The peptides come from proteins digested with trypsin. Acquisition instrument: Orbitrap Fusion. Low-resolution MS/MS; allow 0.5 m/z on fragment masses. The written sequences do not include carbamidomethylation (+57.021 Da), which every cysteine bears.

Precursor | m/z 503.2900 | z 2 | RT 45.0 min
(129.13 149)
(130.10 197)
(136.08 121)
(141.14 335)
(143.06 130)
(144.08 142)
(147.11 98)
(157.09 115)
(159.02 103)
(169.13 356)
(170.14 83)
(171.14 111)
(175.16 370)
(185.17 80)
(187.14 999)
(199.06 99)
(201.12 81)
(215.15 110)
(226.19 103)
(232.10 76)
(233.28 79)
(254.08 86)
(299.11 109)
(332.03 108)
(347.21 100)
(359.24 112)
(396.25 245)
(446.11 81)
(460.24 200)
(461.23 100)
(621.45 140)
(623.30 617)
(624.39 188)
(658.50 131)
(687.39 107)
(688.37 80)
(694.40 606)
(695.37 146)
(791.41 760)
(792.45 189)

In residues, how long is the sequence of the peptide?
A total of 9 residues.

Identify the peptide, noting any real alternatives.
TLPAYTALR
Posterior probability: 99%

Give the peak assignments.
[(175.16, "y1"), (359.24, "y3"), (460.24, "y4"), (623.30, "y5"), (694.40, "y6"), (791.41, "y7"), (396.25, "y7²⁺"), (215.15, "b2"), (157.09, "y1-H2O"), (187.14, "a2"), (136.08, "immonium Y"), (624.39, "y5 isotope"), (695.37, "y6 isotope"), (792.45, "y7 isotope")]

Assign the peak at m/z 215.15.
The signal at m/z 215.15 corresponds to b2, namely the first 2 residues (TL), charge 1+.

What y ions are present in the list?
y1, y3, y4, y5, y6 and y7.

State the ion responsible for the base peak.
The ion a2 accounts for m/z 187.14: the first 2 residues (TL), charge 1+, minus CO.